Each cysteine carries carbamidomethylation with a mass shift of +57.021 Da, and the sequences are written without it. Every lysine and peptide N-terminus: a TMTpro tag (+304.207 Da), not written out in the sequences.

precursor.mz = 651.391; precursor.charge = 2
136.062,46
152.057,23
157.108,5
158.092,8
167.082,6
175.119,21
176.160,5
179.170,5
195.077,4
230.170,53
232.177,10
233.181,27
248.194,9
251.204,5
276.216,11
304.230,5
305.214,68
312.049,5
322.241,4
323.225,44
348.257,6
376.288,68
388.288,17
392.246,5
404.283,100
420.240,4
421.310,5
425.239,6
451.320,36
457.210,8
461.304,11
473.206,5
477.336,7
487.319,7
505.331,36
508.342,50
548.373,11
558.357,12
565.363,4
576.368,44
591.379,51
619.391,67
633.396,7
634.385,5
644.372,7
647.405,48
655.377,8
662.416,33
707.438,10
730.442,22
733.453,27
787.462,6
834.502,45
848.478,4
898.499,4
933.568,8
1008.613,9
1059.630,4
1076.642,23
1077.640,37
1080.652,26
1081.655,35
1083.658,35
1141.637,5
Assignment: VTAAM[Oxidation]GK, 0.99
Calculated mass: 1300.7670 Da | Share of listed intensity explained: 56% | Bond coverage: 6 of 6 | Source protein: Large ribosomal subunit protein eL27 (Rpl27, P61358) | Order taken from the database: none
Ion assignments:
| m/z | ion |
|---|---|
| 305.214 | cleaved tag |
| 376.288 | a1 |
| 404.283 | b1 |
| 451.320 | y1 |
| 477.336 | a2 |
| 487.319 | b2-18 |
| 505.331 | b2 |
| 508.342 | y2 |
| 548.373 | a3 |
| 558.357 | b3-18 |
| 576.368 | b3 |
| 591.379 | y3-64 |
| 619.391 | parent-64^2 |
| 647.405 | b4 |
| 655.377 | y3 |
| 662.416 | y4-64 |
| 730.442 | b5-64 |
| 733.453 | y5-64 |
| 787.462 | b6-64 |
| 834.502 | y6-64 |
| 898.499 | y6 |

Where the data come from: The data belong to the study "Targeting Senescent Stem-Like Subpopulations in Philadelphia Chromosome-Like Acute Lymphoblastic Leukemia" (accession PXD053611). The origin of the sample is Mus musculus. Sample details: run type: fraction series; material: leukemia cells from xenograft; health: CRLF2-rearranged Ph-like B-cell acute lymphoblastic leukemia; treatment: ruxolitinib in vivo; extract: TiO2 phosphopeptide enrichment; mixed channels: ruxolitinib 0, 3, 7, 28, 56 days in two xenograft models; fraction: 14. The enzyme used for digestion was trypsin. Run on Q Exactive HF, fragmented with HCD.